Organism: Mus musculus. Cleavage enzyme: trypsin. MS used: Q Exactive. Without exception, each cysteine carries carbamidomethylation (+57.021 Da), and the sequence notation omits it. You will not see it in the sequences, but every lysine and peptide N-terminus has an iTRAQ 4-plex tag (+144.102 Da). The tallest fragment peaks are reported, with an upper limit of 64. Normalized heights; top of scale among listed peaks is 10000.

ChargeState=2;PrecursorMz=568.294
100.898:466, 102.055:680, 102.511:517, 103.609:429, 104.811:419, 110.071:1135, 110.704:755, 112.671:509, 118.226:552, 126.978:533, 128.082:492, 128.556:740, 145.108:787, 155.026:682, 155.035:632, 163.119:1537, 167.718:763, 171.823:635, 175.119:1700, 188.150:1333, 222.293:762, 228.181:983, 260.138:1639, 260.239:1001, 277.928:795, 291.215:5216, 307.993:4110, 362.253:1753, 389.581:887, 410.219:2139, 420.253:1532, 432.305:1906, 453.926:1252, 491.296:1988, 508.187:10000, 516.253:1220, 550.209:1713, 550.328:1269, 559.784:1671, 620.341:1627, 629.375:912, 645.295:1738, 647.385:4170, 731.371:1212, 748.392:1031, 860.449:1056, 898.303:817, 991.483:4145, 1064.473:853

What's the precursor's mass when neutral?
1134.573 Da, found by subtracting 1.00728 from the m/z and multiplying the difference by 2.

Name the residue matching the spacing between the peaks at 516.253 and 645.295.
Here the gap is 129.042, a match for glutamate (E) with its residue mass of 129.043.

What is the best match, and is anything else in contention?
DQQEAEK
Assignment confidence: very strong

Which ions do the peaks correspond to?
imm. E	102.055
tag ion	145.108
b1+	260.138
y1+	291.215
y2+	420.253
y3+	491.296
b3+	516.253
precursor-NH3++	559.784
y4+	620.341
b4+	645.295
y5-NH3+	731.371
y5+	748.392

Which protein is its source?
Cytoplasmic dynein 1 heavy chain 1 (Dync1h1, Q9JHU4), residues 3244 to 3250.